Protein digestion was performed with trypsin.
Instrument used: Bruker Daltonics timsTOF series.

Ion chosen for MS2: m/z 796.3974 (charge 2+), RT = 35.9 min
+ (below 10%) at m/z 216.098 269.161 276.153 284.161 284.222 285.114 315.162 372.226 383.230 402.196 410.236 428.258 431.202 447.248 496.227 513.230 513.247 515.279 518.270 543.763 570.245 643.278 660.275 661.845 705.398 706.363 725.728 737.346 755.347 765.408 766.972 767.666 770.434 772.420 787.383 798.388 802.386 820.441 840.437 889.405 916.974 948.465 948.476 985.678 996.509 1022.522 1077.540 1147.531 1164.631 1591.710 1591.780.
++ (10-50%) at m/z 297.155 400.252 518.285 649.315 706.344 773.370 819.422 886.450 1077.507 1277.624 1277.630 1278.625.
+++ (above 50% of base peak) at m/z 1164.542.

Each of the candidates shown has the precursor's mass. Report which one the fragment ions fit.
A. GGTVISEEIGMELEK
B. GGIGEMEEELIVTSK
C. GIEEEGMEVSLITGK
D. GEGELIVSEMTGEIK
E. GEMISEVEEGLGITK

A
b and y ions that find a matching peak: 15 for A, 0 for B, 0 for C, 0 for D and 1 for E.

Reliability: 0.99
Peak annotations:
216.10	b3
276.15	y2
297.16	b4-H2O
315.16	b4
400.25	a5
410.24	b5-H2O
428.26	b5
515.28	b6
518.29	y4
649.32	y5
706.34	y6
755.35	b8-H2O
773.37	b8
787.38	precursor-H2O 2+
802.39	y7-NH3
819.42	y7
886.45	b9
948.47	y8
1077.51	y9
1147.53	y10-NH3
1164.54	y10
1277.63	y11
1591.78	precursor